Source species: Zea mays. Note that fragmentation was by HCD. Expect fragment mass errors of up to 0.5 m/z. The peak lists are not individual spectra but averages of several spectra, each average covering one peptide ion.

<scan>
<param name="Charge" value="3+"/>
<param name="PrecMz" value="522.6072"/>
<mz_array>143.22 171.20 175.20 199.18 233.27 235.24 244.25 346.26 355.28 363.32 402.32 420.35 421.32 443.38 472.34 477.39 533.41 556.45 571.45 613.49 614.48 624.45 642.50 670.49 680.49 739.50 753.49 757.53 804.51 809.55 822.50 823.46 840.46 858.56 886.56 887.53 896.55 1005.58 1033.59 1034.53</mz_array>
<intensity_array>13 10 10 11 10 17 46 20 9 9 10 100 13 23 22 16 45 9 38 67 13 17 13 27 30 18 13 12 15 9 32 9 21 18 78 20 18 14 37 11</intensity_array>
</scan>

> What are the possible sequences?
RWEVVSEFIGTSR, 0.99

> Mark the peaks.
mz,ion
175.20,y1
363.32,y3
420.35,y4
533.41,y5
680.49,y6
809.55,y7
896.55,y8
472.34,b3
571.45,b4
670.49,b5
757.53,b6
886.56,b7
1033.59,b8
244.25,y2-18
346.26,y3-17
402.32,y4-18
739.50,b6-18
642.50,a5
421.32,y4 iso1
887.53,b7 iso1
1034.53,b8 iso1